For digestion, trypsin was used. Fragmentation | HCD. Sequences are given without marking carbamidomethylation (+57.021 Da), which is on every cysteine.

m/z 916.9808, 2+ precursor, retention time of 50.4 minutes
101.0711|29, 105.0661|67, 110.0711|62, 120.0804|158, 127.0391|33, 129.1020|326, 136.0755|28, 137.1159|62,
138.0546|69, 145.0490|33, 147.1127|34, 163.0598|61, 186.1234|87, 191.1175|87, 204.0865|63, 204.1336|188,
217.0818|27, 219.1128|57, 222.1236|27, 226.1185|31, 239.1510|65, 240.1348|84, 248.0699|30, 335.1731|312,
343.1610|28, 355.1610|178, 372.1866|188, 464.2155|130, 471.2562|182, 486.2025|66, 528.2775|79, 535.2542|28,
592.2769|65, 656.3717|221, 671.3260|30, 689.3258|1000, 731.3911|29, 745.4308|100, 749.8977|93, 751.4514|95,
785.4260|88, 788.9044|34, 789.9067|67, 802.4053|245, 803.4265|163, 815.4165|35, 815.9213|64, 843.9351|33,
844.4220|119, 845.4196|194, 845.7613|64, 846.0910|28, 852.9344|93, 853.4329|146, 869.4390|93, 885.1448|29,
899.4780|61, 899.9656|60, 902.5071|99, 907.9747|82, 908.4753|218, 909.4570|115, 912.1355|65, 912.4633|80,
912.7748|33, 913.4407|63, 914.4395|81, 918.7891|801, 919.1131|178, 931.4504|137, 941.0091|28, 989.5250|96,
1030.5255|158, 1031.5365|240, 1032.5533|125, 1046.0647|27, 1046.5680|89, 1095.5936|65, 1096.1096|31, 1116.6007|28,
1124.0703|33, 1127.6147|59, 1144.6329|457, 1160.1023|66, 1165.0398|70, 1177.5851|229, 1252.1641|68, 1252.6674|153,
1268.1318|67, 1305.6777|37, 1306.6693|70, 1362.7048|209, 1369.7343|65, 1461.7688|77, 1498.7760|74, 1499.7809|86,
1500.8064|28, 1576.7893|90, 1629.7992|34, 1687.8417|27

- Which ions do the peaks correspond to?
  y1 at 147.11, y2 at 204.13, y3 at 335.17, y4 at 464.22, y5 at 535.25, y6 at 592.28, y7 at 689.33, y8 at 802.41, y9 at 931.45, y10 at 1030.53, y11 at 1177.59, y12 at 1305.68, y13 at 1362.70, y14 at 1461.77, y14++ at 731.39, y15 at 1576.79, y15++ at 788.90, y16++ at 852.93, b3 at 372.19, b4 at 471.26, b5 at 528.28, b6 at 656.37, b7 at 803.43, b8 at 902.51, b9 at 1031.54, b10 at 1144.63, b13 at 1369.73, b14 at 1498.78, b14++ at 749.90, b15++ at 815.42, b16++ at 843.94, y1-H2O at 129.10, y2-H2O at 186.12, y7-H2O at 671.33, y9-H2O at 913.44, y9-NH3 at 914.44, y16-NH3 at 1687.84, y16-NH3++ at 844.42, b2-H2O at 239.15, b2-NH3 at 240.13, b3-NH3 at 355.16, b7-H2O at 785.43, b10-NH3 at 1127.61, precursor-H2O++ at 907.97, precursor-NH3++ at 908.48, internal PGA at 226.12, internal QDV at 343.16, internal PGAEM at 486.20, Imm-Q at 101.07, Imm-F at 120.08, b15++ 13C at 815.92, y16++ 13C at 853.43, b14 13C at 1499.78

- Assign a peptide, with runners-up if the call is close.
  KQDVGKFVELPGAEMGK
Probability correct: 99%

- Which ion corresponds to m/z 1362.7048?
  That's y13 at m/z 1362.7048, in other words the last 13 residues (GKFVELPGAEMGK), charge 1+.

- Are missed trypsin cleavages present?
  2 missed: after K1 and K6.

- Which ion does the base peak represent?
  The identity of the m/z 689.3258 peak is y7: the last 7 residues (PGAEMGK), charge 1+.

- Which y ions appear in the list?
  y1, y2, y3, y4, y5, y6, y7, y8, y9, y10, y11, y12, y13, y14, y15 and y16.